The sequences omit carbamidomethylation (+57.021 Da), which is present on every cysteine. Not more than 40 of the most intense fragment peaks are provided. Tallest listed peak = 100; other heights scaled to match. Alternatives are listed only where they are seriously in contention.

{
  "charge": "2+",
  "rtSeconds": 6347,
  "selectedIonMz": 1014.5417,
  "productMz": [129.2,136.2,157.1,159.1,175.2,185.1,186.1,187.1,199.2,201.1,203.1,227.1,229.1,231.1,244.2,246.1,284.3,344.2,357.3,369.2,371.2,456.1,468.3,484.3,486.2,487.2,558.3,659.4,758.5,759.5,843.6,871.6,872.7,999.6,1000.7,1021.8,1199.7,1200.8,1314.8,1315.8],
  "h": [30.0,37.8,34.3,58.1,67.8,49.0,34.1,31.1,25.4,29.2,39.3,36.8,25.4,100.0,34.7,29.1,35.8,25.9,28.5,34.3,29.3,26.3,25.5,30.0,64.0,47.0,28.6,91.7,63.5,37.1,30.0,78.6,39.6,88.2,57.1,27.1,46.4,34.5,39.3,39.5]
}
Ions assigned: 175.2 y1, 246.1 y2, 558.3 y5, 659.4 y6, 758.5 y7, 871.6 y8, 999.6 y9, 1199.7 y11, 1314.8 y12, 231.1 b2, 344.2 b3, 157.1 y1-H2O, 229.1 y2-NH3, 203.1 a2, 159.1 imm. W, 759.5 y7 isotope, 872.7 y8 isotope, 1000.7 y9 isotope, 1200.8 y11 isotope, 1315.8 y12 isotope
Match: TELPSWDSIQLVTAQLAR - 0.99
Chemical formula: C90H146N24O29
Theoretical neutral mass: 2027.0688 Da
Share of listed intensity explained: 60%
Bonds covered: 11 of 17
Protein: Ferredoxin-dependent glutamate synthase (MSMEG_5594, A0R3U1)
Protein's organism: Mycolicibacterium smegmatis
Neutral mass: 2027.069 Da

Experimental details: The sample material stems from Mycolicibacterium smegmatis. Whole-cell proteomics of Mycobacterium smegmatis wild type and a nagA deletion mutant grown in 7H9 medium to mid-exponential phase. The study asks how loss of the GlcNAc-6-P deacetylase NagA changes cell wall related protein abundance. Sample details: material: whole cells; medium: Middlebrook 7H9; time: mid-exponential phase (OD600 0.8); genotype: wild type. Proteins were digested with trypsin. The measurements were made on Orbitrap Fusion. MS2 resolution: low (0.5 m/z tolerance).